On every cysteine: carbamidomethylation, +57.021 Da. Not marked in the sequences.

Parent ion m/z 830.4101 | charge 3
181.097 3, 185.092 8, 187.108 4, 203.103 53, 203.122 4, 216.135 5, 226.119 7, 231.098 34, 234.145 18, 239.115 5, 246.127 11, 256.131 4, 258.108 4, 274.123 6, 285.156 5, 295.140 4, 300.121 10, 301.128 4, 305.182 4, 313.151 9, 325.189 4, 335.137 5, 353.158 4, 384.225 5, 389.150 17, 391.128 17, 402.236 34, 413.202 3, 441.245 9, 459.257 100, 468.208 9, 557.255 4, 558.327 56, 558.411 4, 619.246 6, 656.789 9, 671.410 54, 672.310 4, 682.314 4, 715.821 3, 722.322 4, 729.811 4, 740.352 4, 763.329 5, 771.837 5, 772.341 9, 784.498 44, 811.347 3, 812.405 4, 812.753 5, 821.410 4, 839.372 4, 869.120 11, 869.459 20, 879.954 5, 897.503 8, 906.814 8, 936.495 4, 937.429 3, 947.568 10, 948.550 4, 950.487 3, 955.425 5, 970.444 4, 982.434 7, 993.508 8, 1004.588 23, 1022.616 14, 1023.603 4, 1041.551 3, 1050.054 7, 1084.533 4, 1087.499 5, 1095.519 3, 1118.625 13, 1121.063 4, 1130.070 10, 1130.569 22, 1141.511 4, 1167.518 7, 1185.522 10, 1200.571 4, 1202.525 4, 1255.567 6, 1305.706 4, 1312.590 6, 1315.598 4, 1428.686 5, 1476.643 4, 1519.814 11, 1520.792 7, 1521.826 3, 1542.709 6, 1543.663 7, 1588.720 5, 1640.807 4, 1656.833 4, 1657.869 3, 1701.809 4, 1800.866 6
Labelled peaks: y2 +SK = 234.145; y3 +A = 305.182; y4 +P = 402.236; y5 +G = 459.257; y6 +V = 558.327; y7 +L = 671.410; y8 +L = 784.498; y10 +GY = 1004.588; y11 +N = 1118.625; y19 2+ = 993.508; y20 2+ +L = 1050.054; y21 2+ +C = 1130.070; b2 +TE = 231.098; b3 +C = 391.128; b5 +LD = 619.246; b11 = 1185.522; b14 2+ +WNG = 771.837; y2-H2O = 216.135; y4-H2O = 384.225; y5-H2O = 441.245; y21-H2O 2+ = 1121.063; b11-H2O = 1167.518; b14-NH3 2+ = 763.329; a2 = 203.103; internal GPA = 226.119; internal TH = 239.115; internal CL-CO = 246.127; internal PAS = 256.131; internal CL = 274.123; internal WN = 301.128; internal GPAS = 313.151; internal VGPA = 325.189; internal NGY = 335.137; internal THGG = 353.158; internal CLD = 389.150; b14 2+ iso1 = 772.341; y21 2+ iso1 = 1130.569
Proposed sequence: TECLDLTHGGTWNGYLLVGPASK (very high)
Formula: C110H169N29O35S
Calculated mass: 2488.2057 Da
Precursor mass error: +1.1 ppm
Neutral mass: 2488.208 Da

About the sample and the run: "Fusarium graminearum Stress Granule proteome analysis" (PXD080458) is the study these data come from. Sample organism: Fusarium graminearum. Conditions of this sample: extract: stress granule-enriched fraction. Digestion enzyme: trypsin. The data come from Q Exactive.